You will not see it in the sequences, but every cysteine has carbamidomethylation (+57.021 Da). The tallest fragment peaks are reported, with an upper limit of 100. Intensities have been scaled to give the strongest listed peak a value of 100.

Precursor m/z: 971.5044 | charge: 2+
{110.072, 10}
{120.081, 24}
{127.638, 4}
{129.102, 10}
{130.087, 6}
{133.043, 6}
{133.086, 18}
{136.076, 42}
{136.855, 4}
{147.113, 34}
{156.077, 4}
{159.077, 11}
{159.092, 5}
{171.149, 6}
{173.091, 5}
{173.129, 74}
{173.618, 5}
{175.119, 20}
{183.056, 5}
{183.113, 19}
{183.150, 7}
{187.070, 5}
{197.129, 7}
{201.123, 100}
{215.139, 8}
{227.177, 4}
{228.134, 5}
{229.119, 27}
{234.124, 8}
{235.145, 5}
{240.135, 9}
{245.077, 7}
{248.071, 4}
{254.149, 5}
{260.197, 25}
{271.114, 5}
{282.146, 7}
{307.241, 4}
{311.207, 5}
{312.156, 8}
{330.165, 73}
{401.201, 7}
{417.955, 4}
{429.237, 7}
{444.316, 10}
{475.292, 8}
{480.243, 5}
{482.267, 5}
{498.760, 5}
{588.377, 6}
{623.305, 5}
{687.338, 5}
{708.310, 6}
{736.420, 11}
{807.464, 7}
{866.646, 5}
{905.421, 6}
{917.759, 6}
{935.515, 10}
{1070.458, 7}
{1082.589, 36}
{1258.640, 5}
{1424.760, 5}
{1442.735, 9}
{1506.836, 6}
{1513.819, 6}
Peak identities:
- 120.081: immonium F
- 129.102: y1-H2O
- 130.087: y1-NH3
- 133.043: immonium C(cam)
- 136.076: immonium Y
- 147.113: y1
- 159.077: internal-AS
- 173.129: a2
- 183.113: b2-H2O
- 201.123: b2
- 227.177: internal-II
- 229.119: internal-VE
- 248.071: internal-SC
- 260.197: y2
- 312.156: b3-H2O
- 330.165: b3
- 429.237: b4
- 444.316: y4
- 482.267: b5-H2O
- 736.420: y6
- 807.464: y7
- 935.515: y8
- 1082.589: y9
- 1442.735: y12
Rank 1: TVEVASCIFQAYEAIIK
Match confidence: firm, 99%
Alternatives: none in contention
Modifications: only the fixed ones
Formula: C88H140N20O27S
Matched intensity: 68%
Bonds covered: 11 of 16
Stretches of unproven order: T1-V2, S6-I8, Y12-E13, A14-I15

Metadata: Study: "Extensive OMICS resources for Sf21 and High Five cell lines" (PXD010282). The study's record names Spodoptera frugiperda and Trichoplusia ni. Experimental condition: strain: Sf21; material: cells; extract: tryptic peptides, high pH reversed-phase prefractionated; method: MaxQuant Andromeda peak list, HCD FTMS. The protein sample was treated with trypsin for digestion. Fragment peaks have been charge-reduced to 1+ wherever their charge could be determined.